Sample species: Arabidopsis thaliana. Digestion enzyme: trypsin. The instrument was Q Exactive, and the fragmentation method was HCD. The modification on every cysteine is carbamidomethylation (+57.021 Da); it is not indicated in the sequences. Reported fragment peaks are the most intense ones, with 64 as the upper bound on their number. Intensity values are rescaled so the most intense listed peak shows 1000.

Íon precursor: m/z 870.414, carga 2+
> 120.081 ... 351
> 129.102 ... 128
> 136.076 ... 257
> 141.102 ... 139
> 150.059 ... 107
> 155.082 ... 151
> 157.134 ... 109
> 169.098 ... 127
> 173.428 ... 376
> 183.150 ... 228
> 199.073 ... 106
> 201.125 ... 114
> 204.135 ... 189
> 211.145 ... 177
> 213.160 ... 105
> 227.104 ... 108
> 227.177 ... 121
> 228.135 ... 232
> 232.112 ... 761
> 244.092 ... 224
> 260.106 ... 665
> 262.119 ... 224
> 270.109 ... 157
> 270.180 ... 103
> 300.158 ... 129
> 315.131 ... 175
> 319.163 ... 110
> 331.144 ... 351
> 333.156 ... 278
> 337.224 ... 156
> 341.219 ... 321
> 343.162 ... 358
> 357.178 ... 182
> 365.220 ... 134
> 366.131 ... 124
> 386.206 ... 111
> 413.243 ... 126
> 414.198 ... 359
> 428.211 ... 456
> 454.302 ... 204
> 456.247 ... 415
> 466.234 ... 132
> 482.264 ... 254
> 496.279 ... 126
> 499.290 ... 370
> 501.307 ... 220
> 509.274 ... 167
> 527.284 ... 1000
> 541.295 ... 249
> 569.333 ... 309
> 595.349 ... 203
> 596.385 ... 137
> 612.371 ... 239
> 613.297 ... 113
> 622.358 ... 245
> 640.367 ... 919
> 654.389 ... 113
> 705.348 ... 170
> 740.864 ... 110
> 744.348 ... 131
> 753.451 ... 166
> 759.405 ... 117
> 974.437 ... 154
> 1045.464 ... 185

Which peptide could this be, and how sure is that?
1) CVAPGPIATEMFFDGK (prob. 0.99)

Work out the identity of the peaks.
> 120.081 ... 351 immonium F
> 129.102 ... 128 y1-H2O
> 136.076 ... 257 ?
> 141.102 ... 139 ?
> 150.059 ... 107 ?
> 155.082 ... 151 ?
> 157.134 ... 109 ?
> 169.098 ... 127 ?
> 173.428 ... 376 ?
> 183.150 ... 228 ?
> 199.073 ... 106 ?
> 201.125 ... 114 ?
> 204.135 ... 189 y2
> 211.145 ... 177 ?
> 213.160 ... 105 ?
> 227.104 ... 108 ?
> 227.177 ... 121 ?
> 228.135 ... 232 ?
> 232.112 ... 761 a2
> 244.092 ... 224 ?
> 260.106 ... 665 b2
> 262.119 ... 224 ?
> 270.109 ... 157 ?
> 270.180 ... 103 ?
> 300.158 ... 129 ?
> 315.131 ... 175 ?
> 319.163 ... 110 y3
> 331.144 ... 351 b3
> 333.156 ... 278 ?
> 337.224 ... 156 ?
> 341.219 ... 321 ?
> 343.162 ... 358 ?
> 357.178 ... 182 ?
> 365.220 ... 134 internal PGPI
> 366.131 ... 124 ?
> 386.206 ... 111 ?
> 413.243 ... 126 ?
> 414.198 ... 359 ?
> 428.211 ... 456 ?
> 454.302 ... 204 ?
> 456.247 ... 415 ?
> 466.234 ... 132 y4
> 482.264 ... 254 ?
> 496.279 ... 126 ?
> 499.290 ... 370 ?
> 501.307 ... 220 ?
> 509.274 ... 167 ?
> 527.284 ... 1000 ?
> 541.295 ... 249 ?
> 569.333 ... 309 ?
> 595.349 ... 203 ?
> 596.385 ... 137 ?
> 612.371 ... 239 ?
> 613.297 ... 113 y5
> 622.358 ... 245 ?
> 640.367 ... 919 ?
> 654.389 ... 113 ?
> 705.348 ... 170 y13^2
> 740.864 ... 110 y14^2
> 744.348 ... 131 y6
> 753.451 ... 166 ?
> 759.405 ... 117 ?
> 974.437 ... 154 y8
> 1045.464 ... 185 y9

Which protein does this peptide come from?
NADPH-dependent aldehyde reductase-like protein, chloroplastic (At3g03980, Q9SQR4), residues 205 to 220 (shared; other genes: 2).

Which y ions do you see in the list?
y2, y3, y4, y5, y6, y8, y9, y13 and y14.

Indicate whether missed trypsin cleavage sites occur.
No.

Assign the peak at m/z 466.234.
The ion at m/z 466.234 is y4, corresponding to the last 4 residues (FDGK), charge 1+.